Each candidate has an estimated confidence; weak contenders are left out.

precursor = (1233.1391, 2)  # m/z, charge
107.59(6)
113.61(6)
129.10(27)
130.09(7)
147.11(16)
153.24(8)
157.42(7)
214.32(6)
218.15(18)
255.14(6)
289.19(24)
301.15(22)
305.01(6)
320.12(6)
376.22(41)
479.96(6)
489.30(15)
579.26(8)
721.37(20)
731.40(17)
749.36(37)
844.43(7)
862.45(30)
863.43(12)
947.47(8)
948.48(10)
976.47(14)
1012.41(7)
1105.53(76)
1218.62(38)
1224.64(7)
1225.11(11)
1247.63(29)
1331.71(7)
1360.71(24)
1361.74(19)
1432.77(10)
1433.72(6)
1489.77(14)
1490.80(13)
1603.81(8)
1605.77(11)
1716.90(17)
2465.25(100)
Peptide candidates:
1. KGDFMGILNGTIIGTSENQLSAAK (99%)
Modified residues: none | Molecular formula: C106H177N29O36S | Explained intensity: 80% | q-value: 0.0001 | Protein: Protein YloV (yloV, O34751) | Position in protein: 470-493 | Protein's organism: Bacillus subtilis | Order not fixed by the main ion series: K1-D3, F4-M5, G6-I7, G14-T15, S16-E17, N18-Q19
Peak labels: y1-H2O at 129.10, y1-NH3 at 130.09, y1 at 147.11, y2 at 218.15, y3 at 289.19, b3 at 301.15, internal GDF at 320.12, y4 at 376.22, y5 at 489.30, b5 at 579.26, y7 at 731.40, b7 at 749.36, b8-H2O at 844.43, b8 at 862.45, y9 at 947.47, b9 at 976.47, y11 at 1105.53, y12 at 1218.62, parent-NH3^2 at 1224.64, b12 at 1247.63, y13 at 1331.71, b13 at 1360.71, y14 at 1432.77, y15 at 1489.77, y16 at 1603.81, y17 at 1716.90, parent at 2465.25

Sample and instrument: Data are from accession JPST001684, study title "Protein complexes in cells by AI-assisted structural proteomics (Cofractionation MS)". Organism: Bacillus subtilis subsp. subtilis str. 168. Experimental condition: strain: 168. The protease used was trypsin. Instrument for these spectra: Q Exactive.